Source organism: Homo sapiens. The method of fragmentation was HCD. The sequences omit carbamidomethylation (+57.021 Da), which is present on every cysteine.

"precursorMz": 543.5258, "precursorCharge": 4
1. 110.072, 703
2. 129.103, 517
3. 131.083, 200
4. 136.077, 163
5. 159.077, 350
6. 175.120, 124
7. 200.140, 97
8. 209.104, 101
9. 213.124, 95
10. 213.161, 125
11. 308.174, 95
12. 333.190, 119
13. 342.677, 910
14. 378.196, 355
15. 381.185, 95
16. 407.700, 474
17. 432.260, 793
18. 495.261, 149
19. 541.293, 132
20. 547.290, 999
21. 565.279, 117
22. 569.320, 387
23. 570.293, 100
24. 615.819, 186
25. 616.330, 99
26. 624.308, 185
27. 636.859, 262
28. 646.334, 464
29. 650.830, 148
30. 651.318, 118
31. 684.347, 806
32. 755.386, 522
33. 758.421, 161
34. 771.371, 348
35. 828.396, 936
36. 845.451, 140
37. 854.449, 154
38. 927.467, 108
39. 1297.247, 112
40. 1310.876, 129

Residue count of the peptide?
Peptide length = 21 residues.

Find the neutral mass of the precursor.
The expression (m/z − 1.00728) × 4 evaluates to 2170.074 Da.

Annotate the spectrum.
110.072 → immonium H
131.083 → int. SA-CO
159.077 → int. SA
175.120 → y1
200.140 → b2
209.104 → int. AH
308.174 → int. AHV
333.190 → y3
342.677 → y6^2
378.196 → y7^2
432.260 → y4
547.290 → y5
570.293 → b6-CH4SO
615.819 → y12^2
624.308 → y18^3
684.347 → y6
755.386 → y7
854.449 → y8

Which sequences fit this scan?
KATDAM[+15.9949]AHVAGFTVAHDVSAR (prob. 99%)